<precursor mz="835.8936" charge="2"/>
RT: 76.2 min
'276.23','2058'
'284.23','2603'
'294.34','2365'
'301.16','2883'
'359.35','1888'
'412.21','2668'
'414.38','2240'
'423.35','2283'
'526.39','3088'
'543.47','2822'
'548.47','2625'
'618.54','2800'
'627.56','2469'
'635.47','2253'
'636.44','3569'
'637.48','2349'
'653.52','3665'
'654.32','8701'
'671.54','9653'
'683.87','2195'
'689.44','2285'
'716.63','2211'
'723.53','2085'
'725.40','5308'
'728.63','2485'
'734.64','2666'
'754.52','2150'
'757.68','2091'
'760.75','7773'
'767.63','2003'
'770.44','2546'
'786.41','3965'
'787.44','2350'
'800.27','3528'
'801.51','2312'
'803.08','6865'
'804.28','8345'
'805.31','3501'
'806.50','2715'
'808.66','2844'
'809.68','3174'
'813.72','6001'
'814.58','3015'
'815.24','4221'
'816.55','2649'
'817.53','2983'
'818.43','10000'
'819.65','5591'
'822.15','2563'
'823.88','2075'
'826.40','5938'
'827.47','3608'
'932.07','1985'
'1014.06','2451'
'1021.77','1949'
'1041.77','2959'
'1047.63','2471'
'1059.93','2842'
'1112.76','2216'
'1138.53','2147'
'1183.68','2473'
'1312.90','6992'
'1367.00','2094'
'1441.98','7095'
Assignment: not identified
Precursor neutral mass: 1669.773 Da

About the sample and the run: The sample analysed here came from Homo sapiens. Experimental condition: material: neurons. Proteolytic enzyme: trypsin. Fragmentation by CID; spectra measured on LTQ Orbitrap Velos. The fragment scans are low resolution (about ±0.5 m/z).